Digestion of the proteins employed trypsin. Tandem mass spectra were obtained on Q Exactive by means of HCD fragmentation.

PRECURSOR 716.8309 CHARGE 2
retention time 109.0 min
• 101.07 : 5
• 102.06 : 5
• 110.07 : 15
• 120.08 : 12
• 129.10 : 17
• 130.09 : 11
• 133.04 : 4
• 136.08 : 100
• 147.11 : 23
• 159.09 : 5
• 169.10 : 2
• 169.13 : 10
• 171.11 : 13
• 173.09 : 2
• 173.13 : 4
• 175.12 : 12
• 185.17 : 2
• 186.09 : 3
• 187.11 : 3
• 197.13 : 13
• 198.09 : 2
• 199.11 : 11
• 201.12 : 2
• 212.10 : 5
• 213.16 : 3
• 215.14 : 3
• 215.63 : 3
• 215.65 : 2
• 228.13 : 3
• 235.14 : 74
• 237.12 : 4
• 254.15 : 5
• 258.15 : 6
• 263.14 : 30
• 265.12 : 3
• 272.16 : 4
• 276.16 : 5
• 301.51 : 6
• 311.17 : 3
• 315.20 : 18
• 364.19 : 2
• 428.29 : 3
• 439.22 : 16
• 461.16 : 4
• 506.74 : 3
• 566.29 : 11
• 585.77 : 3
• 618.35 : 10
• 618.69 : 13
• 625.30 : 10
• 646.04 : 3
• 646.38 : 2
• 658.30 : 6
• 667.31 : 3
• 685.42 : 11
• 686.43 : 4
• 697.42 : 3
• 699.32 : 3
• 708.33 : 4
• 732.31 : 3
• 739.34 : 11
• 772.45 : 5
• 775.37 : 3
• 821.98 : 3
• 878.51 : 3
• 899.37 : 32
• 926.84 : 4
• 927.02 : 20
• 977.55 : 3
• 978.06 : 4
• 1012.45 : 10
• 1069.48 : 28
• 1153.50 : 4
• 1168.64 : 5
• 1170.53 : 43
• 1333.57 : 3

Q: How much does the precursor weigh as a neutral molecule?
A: 1431.647 Da, where the mass equals 2 times (m/z − 1.00728).

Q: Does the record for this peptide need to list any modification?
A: Yes. What should be reported: carbamidomethylation on C6.

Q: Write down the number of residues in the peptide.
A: It contains 11 residues.

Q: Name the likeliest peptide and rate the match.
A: VYTGLC[+57.0215]NWYEK
Est. probability: 99%

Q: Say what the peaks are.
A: imm(E) (102.06) | y(1)-H2O (129.10) | y(1)-NH3 (130.09) | imm(C(cam)) (133.04) | imm(Y) (136.08) | y(1) (147.11) | imm(W) (159.09) | internal-GL (171.11) | a(2) (235.14) | internal-YT-CO (237.12) | internal-TGL-H2O (254.15) | y(2)-H2O (258.15) | b(2) (263.14) | internal-YT (265.12) | internal-TGL (272.16) | y(2) (276.16) | b(3) (364.19) | y(3) (439.22) | internal-C[+57.0215]NW (461.16) | y(7) 2+ (506.74) | y(9) 2+ (585.77) | y(4) (625.30) | y(10)-H2O 2+ (658.30) | y(10) 2+ (667.31) | y(5) (739.34) | y(6) (899.37) | y(7) (1012.45) | y(8) (1069.48) | y(9)-NH3 (1153.50) | y(9) (1170.53) | y(10) (1333.57)